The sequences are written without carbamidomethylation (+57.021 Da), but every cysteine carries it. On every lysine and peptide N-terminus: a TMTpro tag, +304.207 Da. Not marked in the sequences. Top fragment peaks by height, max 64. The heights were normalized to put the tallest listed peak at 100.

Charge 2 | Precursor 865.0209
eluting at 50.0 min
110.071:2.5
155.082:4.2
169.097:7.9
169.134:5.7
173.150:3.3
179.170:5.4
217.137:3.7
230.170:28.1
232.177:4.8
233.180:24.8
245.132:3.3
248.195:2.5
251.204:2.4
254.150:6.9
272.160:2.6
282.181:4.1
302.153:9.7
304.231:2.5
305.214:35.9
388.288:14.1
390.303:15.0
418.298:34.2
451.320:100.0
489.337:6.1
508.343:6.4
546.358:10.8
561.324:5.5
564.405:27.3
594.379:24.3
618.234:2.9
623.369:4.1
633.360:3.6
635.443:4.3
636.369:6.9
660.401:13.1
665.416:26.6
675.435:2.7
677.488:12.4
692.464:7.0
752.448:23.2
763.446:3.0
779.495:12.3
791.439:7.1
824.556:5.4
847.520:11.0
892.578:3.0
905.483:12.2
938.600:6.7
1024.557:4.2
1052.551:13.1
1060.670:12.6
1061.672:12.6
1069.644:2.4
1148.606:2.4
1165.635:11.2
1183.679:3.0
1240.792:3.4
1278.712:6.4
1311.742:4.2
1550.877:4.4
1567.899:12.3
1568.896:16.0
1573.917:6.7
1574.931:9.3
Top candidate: IQNMNFLLK [0.99]
Modifications: only the fixed ones; Elemental formula: C67[13C]14H135N15[15N]4O19S; Calculated mass: 1728.0253 Da; Precursor mass error: +1.1 ppm; Intensity explained: 47%; Bond coverage: 8 of 8; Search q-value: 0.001; Organism: Homo sapiens; Peptide ends: one end was not made by the enzyme; Stretches of unproven order: none
Marked peaks: 305.214 [intact tag] | 390.303 [a1] | 418.298 [b1] | 451.320 [y1] | 546.358 [b2] | 564.405 [y2] | 660.401 [b3] | 677.488 [y3] | 763.446 [a4] | 791.439 [b4] | 824.556 [y4] | 905.483 [b5] | 938.600 [y5] | 1024.557 [a6] | 1052.551 [b6] | 1069.644 [y6] | 1148.606 [b7-NH3] | 1165.635 [b7] | 1183.679 [y7] | 1278.712 [b8] | 1311.742 [y8]

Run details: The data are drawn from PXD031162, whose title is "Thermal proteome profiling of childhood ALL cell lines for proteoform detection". Taxonomy: Homo sapiens. Sample conditions: material: cells; health: childhood B cell precursor acute lymphoblastic leukemia; extract: soluble protein after heat treatment; fraction: 56. Peptides were generated by digestion with trypsin. Tandem mass spectra were obtained on Q Exactive HF by means of HCD fragmentation.